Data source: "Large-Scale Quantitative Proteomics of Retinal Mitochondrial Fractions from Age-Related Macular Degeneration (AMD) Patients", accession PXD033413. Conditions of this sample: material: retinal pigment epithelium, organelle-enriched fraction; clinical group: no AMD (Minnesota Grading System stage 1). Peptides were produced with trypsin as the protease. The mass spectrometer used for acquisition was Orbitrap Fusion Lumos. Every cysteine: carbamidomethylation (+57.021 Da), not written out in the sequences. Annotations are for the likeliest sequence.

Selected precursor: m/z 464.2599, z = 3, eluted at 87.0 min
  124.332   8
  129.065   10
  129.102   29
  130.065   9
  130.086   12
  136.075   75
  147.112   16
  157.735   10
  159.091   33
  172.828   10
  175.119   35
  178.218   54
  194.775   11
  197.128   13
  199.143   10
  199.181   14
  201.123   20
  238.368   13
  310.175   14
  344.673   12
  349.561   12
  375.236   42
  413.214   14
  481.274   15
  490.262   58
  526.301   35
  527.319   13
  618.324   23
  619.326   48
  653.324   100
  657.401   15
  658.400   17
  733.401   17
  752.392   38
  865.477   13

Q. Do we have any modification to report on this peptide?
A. Modifications to report: none.

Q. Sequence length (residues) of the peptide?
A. It contains 13 residues.

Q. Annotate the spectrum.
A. y5 = 653.32 | immonium Y = 136.08 | y4 = 490.26 | y3 = 375.24 | y6 = 752.39 | b6 = 526.30 | y1 = 175.12 | VT internal = 201.12 | y8-NH3^2 = 481.27 | b5 = 413.21 | y7 = 865.48 | b2 = 129.07

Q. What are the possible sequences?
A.
1. GAQGVILVYDVTR 99%

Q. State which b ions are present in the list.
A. b2, b5 and b6.

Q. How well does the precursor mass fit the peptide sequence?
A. With a calculated m/z of 464.2611, the error comes to -2.7 ppm.

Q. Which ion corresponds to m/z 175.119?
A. mz=175.119; ion=y1; description=the last residue (R), charge 1+